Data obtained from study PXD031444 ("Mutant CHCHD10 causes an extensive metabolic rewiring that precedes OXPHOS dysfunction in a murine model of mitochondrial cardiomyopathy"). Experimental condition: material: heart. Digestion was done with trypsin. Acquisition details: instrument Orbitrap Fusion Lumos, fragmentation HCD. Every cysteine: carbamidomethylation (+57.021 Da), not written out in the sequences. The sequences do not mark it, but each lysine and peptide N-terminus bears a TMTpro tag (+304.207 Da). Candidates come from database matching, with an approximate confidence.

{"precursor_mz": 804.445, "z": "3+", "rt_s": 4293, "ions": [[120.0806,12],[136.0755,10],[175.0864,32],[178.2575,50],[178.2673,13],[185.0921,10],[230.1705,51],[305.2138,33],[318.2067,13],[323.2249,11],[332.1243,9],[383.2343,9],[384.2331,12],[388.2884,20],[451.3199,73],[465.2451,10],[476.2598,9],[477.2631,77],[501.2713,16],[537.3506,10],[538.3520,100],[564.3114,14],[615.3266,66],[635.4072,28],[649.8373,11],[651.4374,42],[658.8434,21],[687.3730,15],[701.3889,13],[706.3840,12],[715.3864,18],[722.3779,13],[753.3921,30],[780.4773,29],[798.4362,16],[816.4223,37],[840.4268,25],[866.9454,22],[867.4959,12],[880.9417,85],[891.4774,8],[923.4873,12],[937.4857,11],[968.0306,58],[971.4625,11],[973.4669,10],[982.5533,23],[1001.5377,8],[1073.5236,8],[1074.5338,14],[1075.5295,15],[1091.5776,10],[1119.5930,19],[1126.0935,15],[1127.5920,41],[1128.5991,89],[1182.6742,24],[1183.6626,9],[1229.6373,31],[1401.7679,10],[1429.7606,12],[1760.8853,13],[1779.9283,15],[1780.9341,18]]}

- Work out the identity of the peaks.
  y1 +K	451.3199
y2 +S	538.3520
y3 +I	651.4374
y4 +E	780.4773
y5 +W[Oxidation]	982.5533
y7 +SL	1182.6742
y14^2	968.0306
b2 +GD	477.2631
b7	1001.5377
b7^2	501.2713
b9 +ID	1229.6373
b9^2	615.3266
b10^2 +S	658.8434
b11 +L	1429.7606
b11^2	715.3864
b12^2 +W[Oxidation]	816.4223
b13 +E	1760.8853
b13^2	880.9417
b14^2 +I	937.4857
b4-NH3	687.3730
b10-H2O^2	649.8373
b11-H2O^2	706.3840
a11	1401.7679
parent-H2O^3	798.4362
internal W[Oxidation]E	332.1243
whole tag	305.2138

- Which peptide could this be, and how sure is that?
  GDARPAEIDSLW[Oxidation]EISK (prob. 0.90)

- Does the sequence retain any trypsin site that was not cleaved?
  It has none.

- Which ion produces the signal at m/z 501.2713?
  m/z 501.2713: b7^2, the first 7 residues (GDARPAE), charge 2+.